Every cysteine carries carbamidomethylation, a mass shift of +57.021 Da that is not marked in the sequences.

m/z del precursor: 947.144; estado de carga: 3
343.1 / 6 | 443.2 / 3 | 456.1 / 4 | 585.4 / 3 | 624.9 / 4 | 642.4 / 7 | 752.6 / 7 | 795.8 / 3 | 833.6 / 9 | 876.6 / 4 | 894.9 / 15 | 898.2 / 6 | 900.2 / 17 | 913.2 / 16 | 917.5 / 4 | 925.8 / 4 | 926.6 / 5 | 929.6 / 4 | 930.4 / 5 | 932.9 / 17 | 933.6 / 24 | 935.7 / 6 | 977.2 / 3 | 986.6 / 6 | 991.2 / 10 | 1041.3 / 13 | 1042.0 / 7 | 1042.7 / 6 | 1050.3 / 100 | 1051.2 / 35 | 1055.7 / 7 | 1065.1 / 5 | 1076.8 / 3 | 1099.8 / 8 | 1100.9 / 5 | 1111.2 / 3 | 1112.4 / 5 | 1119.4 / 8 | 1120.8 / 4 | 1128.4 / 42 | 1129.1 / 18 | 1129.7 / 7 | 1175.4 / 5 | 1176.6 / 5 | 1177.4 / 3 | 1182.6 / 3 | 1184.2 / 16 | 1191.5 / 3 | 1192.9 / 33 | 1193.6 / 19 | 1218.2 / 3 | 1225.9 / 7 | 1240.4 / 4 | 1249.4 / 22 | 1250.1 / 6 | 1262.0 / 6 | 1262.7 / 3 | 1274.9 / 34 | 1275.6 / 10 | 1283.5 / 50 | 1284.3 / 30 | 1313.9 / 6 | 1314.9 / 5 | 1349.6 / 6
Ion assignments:
- 1050.3: y20++
- 1099.8: y21++
- 1128.4: y22++
- 1192.9: y23++
- 1249.4: y24++
- 1313.9: y25++
- 900.2: y26+++
- 343.1: b3+
- 456.1: b4+
- 585.4: b5+
- 642.4: b6+
- 1076.8: b21++
- 1283.5: b25++
- 443.2: y4-H2O+
- 833.6: y24+++ or b16++
- 1041.3: y20-H2O++ or y20-NH3++
Sequences that fit:
- [Carbamyl]-VAELEGVPGASATRERGSGFHNIADQK: speculative, 35%
Measured neutral mass: 2838.410 Da

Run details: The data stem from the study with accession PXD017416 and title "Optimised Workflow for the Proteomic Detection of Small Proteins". Sample origin: Bacillus subtilis subsp. subtilis str. 168. The sample: strain: 168 trp+; material: cells; extract: Lys-C digest; method: LTQ Orbitrap Elite, CID. Fragmentation = CID. MS2 resolution: low (0.5 m/z tolerance).